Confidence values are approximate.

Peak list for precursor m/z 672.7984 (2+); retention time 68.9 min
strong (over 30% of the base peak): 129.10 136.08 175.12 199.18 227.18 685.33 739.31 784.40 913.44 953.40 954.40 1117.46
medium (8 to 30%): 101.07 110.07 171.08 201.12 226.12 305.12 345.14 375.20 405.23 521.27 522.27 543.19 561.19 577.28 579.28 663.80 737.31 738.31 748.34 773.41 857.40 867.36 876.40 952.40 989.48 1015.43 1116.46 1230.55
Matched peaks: y1 (175.12), y3 (375.20), y4 (522.27), y5 (685.33), y6 (784.40), y7 (913.44), y8^2+ (521.27), b4 (561.19), b4-H2O (543.19), precursor-H2O^2+ (663.80), immonium Y (136.08)
Matches:
  (fo)-C(cam)DKEVYFAER - likely, 80%
Precursor neutral mass: 1343.582 Da

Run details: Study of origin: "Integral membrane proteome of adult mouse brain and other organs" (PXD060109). The origin of the sample is Mus musculus. Experimental condition: genotype: wild type; material: spleen; extract: integral membrane fraction (carbonate-extracted); time: adult. Peptides were generated by digestion with trypsin.